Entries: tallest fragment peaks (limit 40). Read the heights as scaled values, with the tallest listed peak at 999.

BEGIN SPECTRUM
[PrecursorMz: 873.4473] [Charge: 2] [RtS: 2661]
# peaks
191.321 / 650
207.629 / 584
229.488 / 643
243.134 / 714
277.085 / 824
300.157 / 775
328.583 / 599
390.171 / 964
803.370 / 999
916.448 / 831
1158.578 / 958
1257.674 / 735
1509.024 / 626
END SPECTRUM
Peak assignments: 803.370 (y7), 916.448 (y8 +L), 1158.578 (y10 +EL), 1257.674 (y11 +V), 277.085 (b2 +M[Oxidation]E), 390.171 (b3 +I), 243.134 (internal EI)
Candidate sequences:
#1 M[Oxidation]EIVVELLMGDIPDR (90%)
Modified residues: oxidation on M1; Calculated mass: 1744.8739 Da; Precursor error: +3.5 ppm; Backbone bonds with an ion: 6 of 14; Order not fixed by the main ion series: M1-E2, E6-L7, M9-R15

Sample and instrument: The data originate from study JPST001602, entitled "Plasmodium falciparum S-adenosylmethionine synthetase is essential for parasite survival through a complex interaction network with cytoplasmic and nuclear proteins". Proteins were proteolysed with trypsin. Precursors were fragmented using HCD.